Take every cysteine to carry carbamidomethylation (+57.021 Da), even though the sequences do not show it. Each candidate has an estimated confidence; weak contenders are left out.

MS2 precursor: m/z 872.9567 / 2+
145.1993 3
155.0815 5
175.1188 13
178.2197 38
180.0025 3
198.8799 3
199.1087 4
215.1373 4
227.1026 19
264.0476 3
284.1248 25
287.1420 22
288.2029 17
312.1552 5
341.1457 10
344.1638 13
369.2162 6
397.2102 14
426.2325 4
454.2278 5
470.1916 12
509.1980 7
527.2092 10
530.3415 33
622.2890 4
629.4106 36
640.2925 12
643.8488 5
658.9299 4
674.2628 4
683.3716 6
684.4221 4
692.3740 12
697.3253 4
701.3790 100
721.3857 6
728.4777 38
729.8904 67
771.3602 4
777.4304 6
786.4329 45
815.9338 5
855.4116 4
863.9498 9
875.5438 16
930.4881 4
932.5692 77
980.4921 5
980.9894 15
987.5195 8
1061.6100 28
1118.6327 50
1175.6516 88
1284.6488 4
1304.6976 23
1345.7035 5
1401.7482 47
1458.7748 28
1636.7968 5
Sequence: (+42.01)-MLGPEGGEGFVVK(+114.04)LR, probability 99%
Formula: C77H125N21O23S | Monoisotopic mass: 1743.8978 Da | Bond coverage: 14 of 14 | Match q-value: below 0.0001 | Protein's organism: Homo sapiens | Precursor neutral mass: 1743.899 Da | Order not fixed by the main ion series: none
Fragment assignments: 701.3790 is y12++ | 1175.6516 is y10 | 932.5692 is y7 | 729.8904 is y13++ | 1118.6327 is y9 | 1401.7482 is y12 | 786.4329 is y14++ | 728.4777 is y5 | 629.4106 is y4 | 530.3415 is y3 | 1458.7748 is y13 | 1061.6100 is y8 | 284.1248 is int GPE | 1304.6976 is y11 | 287.1420 is b2 | 227.1026 is int PE | 288.2029 is y2 | 875.5438 is y6 | 397.2102 is int LGPE | 344.1638 is b3 | 175.1188 is y1 | 692.3740 is y12-H2O++ | 470.1916 is int PEGGE | 527.2092 is int PEGGEG | 341.1457 is int GPEG | 863.9498 is precursor-H2O++ | 777.4304 is y14-H2O++ | 155.0815 is int GP | 643.8488 is y11-H2O++ | 199.1087 is int PE-CO

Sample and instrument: Species of origin: Homo sapiens. Conditions of this sample: strain: HEK293T; material: cells; extract: K-ε-GG ubiquitin remnant peptide enrichment. The peptides result from digestion with trypsin. The instrument was Orbitrap Fusion Lumos, and the fragmentation method was HCD.